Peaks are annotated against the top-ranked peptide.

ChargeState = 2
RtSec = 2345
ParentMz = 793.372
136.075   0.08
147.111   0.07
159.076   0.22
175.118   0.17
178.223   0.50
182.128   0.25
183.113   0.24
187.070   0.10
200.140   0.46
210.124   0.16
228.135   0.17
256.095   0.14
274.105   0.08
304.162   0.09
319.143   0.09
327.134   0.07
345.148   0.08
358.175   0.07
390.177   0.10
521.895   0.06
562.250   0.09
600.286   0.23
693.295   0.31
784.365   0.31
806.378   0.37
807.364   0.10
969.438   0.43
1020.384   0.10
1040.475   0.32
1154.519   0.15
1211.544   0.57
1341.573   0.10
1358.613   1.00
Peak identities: 175.118 y1+, 304.162 y2+, 562.250 y4+, 693.295 y5+, 806.378 y6+, 969.438 y7+, 1040.475 y8+, 1154.519 y9+, 1211.544 y10+, 1358.613 y11+, 228.135 b2+, 1341.573 y11-NH3+, 210.124 b2-H2O+, 358.175 b3-NH3+, 600.286 b6-NH3+, 200.140 a2+, 784.365 prec-H2O++, 319.143 int(FGN), 390.177 int(FGNA), 136.075 Y immonium
Top candidate: QVFGNAYIMEEER, probability 50% or QVFGNAYLMEEER, probability 50%

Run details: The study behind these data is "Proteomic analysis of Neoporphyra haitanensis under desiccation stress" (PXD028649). Sample origin: Pyropia haitanensis. Experimental condition: material: thalli; treatment: hydrated (control). Enzymatic digestion was performed using trypsin. Acquisition: HCD on Orbitrap Fusion Lumos.